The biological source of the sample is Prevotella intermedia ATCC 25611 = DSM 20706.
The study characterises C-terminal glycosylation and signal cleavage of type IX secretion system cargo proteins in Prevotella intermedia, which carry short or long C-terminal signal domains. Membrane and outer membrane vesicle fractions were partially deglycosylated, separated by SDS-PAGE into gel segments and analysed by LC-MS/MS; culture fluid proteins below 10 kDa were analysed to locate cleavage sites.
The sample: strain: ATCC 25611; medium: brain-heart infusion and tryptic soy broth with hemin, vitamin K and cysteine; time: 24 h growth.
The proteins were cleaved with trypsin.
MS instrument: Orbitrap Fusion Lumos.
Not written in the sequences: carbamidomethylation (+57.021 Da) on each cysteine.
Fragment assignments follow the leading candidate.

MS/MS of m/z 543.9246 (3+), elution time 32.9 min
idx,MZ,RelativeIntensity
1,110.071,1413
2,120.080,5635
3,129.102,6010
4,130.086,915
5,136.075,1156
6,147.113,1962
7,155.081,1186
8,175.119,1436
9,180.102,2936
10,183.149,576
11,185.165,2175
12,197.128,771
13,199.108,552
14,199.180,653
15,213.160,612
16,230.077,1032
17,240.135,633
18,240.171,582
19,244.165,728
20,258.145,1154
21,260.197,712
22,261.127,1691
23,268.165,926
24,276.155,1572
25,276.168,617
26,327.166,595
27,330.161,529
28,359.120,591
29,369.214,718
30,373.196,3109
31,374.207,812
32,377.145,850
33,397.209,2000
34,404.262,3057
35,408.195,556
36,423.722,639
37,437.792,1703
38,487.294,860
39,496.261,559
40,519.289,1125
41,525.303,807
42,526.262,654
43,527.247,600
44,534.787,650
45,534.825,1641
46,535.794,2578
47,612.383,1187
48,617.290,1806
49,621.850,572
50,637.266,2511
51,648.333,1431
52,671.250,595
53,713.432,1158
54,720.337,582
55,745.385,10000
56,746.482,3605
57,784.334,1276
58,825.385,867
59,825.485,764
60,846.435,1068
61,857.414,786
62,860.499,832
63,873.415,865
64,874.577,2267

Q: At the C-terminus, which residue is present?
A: Residue: lysine (K).

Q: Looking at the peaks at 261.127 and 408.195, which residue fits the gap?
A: The residue mass of phenylalanine (F) is 147.068, which matches the gap of 147.068.

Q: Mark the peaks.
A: y6 at 745.39, y1-H2O at 129.10, imm(F) at 120.08, y6^2 at 373.20, y3 at 404.26, b5 at 637.27, y1 at 147.11, b2 at 261.13, y5 at 648.33, b6 at 784.33, y4 at 519.29, y7 at 846.44, y1-NH3 at 130.09, FDN internal at 377.15, b2-CH4SO at 197.13, y7^2 at 423.72, b6-CH4SO at 720.34, b3 at 408.20

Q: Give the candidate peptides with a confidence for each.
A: IM(ox)FDNFTPEDTRK
Match probability: 0.99
Other possibilities: none in contention

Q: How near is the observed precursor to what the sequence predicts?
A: Calculated m/z 543.9241 implies an error of +0.9 ppm.

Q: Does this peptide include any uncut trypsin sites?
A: Yes; the enzyme missed 1, after R12.

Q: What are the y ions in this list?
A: y1, y3, y4, y5, y6 and y7.